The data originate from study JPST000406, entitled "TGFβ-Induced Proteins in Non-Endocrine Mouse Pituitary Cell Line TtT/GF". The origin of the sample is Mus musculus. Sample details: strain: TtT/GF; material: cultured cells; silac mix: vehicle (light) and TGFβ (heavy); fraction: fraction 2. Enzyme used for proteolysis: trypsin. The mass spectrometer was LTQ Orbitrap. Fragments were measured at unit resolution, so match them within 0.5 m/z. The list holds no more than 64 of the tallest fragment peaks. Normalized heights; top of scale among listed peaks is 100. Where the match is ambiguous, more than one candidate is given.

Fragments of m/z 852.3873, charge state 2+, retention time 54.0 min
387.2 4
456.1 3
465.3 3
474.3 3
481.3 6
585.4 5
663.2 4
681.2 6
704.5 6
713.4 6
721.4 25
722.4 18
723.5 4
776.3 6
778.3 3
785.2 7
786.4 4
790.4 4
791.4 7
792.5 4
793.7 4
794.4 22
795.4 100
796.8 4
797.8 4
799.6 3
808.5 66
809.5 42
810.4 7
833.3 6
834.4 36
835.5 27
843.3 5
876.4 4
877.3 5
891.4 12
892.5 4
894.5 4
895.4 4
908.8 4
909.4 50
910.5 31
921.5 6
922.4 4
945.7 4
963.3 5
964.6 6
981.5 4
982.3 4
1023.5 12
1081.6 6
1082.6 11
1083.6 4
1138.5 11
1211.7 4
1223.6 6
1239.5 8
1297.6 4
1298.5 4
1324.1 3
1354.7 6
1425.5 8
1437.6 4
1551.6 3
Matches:
* FMADTDLDPGC[Carbamidomethyl]TLNK[Label:13C(6)] (99%)
Mods: carbamidomethylation on C11 and a heavy SILAC label on K15
Elemental formula: C65[13C]6H112N18O26S2
Precursor error: -2.2 ppm
Matched intensity: 40%
Source protein: Threonine--tRNA ligase 1, cytoplasmic (Tars1, Q9D0R2)
Taxon: Mus musculus
Peak labels: 465.3 b4, 481.3 y4, 663.2 b6-18, 681.2 b6, 713.4 y13^2, 776.3 b7-18, 778.3 y7-17, 794.4 b7, 795.4 y7, 891.4 b8-18, 909.4 b8, 1023.5 y9, 1138.5 y10, 1223.6 b11, 1239.5 y11, 1354.7 y12, 1425.5 y13, 1437.6 b13, 1551.6 b14